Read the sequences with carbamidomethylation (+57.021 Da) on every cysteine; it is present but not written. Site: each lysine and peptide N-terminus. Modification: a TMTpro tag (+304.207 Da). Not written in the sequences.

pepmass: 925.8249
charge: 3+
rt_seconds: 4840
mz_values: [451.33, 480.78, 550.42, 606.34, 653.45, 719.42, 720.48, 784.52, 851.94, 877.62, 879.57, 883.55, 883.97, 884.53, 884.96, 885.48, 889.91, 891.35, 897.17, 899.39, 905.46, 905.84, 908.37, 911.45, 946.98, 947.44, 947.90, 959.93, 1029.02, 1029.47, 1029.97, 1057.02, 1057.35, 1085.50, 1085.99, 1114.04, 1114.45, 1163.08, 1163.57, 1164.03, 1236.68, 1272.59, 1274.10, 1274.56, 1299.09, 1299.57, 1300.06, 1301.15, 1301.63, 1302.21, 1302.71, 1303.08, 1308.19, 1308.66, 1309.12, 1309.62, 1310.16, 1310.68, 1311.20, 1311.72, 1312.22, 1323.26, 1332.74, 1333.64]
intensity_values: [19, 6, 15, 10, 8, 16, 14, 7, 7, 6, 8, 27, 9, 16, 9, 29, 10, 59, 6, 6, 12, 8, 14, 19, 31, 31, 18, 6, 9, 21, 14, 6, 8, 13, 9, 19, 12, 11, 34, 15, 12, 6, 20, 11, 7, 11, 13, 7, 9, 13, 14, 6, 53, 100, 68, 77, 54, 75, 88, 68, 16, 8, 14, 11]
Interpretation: TTVLGTTSGSSFPTNDYGIVK + a sodium ion in place of a proton (+21.982 Da) (site open)
Match probability: 40%
Lower-ranked matches: none of these 60%
Neutral mass: 2774.453 Da
Matched peaks: 451.33 is y(1) | 550.42 is y(2) | 883.55 is y(5) | 1332.74 is y(9) | 899.39 is y(14)^2 | 1029.47 is y(17)^2 | 1085.50 is y(18)^2 | 606.34 is b(3) | 719.42 is b(4) | 877.62 is b(6) | 946.98 is b(16)^2 | 1057.35 is b(18)^2 | 1114.04 is b(19)^2 | 1163.57 is b(20)^2 | 1333.64 is y(9)+i

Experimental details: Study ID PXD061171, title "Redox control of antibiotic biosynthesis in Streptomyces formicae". The sample is from Streptomyces formicae. Recorded for this sample: material: whole-cell biomass; medium: SFM agar; time: 5 days growth. Proteins were subjected to digestion with trypsin. How were the spectra acquired? On Orbitrap Eclipse, using CID. The fragment scans are low resolution (about ±0.5 m/z).